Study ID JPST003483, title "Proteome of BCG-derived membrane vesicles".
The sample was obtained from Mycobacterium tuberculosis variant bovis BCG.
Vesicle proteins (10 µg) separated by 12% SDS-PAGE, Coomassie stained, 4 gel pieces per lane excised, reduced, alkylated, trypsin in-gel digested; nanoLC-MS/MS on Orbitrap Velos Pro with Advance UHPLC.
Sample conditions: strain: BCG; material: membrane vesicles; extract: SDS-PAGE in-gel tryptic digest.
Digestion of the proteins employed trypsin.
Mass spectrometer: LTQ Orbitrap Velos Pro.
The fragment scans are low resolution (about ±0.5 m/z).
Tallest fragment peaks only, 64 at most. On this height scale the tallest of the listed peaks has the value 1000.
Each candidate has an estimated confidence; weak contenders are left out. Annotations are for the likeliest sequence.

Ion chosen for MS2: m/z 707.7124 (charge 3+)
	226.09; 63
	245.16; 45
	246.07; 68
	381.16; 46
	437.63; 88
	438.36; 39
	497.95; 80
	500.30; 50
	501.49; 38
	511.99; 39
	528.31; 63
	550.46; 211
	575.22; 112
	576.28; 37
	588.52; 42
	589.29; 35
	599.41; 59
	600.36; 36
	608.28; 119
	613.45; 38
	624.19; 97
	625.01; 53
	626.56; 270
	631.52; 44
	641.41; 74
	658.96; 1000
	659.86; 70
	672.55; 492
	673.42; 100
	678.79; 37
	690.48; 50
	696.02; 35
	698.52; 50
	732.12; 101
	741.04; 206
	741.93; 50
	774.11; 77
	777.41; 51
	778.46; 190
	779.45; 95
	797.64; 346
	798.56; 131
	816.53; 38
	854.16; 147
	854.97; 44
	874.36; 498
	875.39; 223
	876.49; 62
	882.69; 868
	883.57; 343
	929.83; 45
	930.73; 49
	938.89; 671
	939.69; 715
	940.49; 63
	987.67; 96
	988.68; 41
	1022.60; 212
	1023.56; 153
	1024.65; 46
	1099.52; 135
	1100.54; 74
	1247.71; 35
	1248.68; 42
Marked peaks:
b2: 245.16
y2: 246.07
y8 2+: 437.63
a5: 500.30
b9 2+: 511.99
b5: 528.31
y10 2+: 550.46
y5: 575.22
y5 iso1: 576.28
y11 2+ or b11 2+: 624.19
y17 3+: 626.56
b6: 641.41
y18 3+: 658.96
y12 2+: 672.55
y13 2+: 741.04
b14 2+: 774.11
y7: 777.41
b7: 778.46
b7 iso1: 779.45
y14 2+: 797.64
y15 2+: 854.16
y8: 874.36
y8 iso1: 875.39
y16 2+: 882.69
y17 2+ or b17 2+: 938.89
y18 2+: 987.67
b9: 1022.60
b9 iso1: 1023.56
y10: 1099.52
y10 iso1: 1100.54
b11: 1247.71
Ranked matches: {"FPLGLIHPFPKPSDAEEAR": "99%"}
Modified residues: none
Molecular formula: C99H149N25O27
Monoisotopic mass: 2120.1055 Da
Error: +4.7 ppm
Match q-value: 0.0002
Protein: Probable acyl-CoA dehydrogenase FadE10 (fadE10, P9WQF7)
Neutral mass: 2120.115 Da
Order not shown by the fragments: P8-F9, P10-K11, S13-D14, A15-E17, A18-R19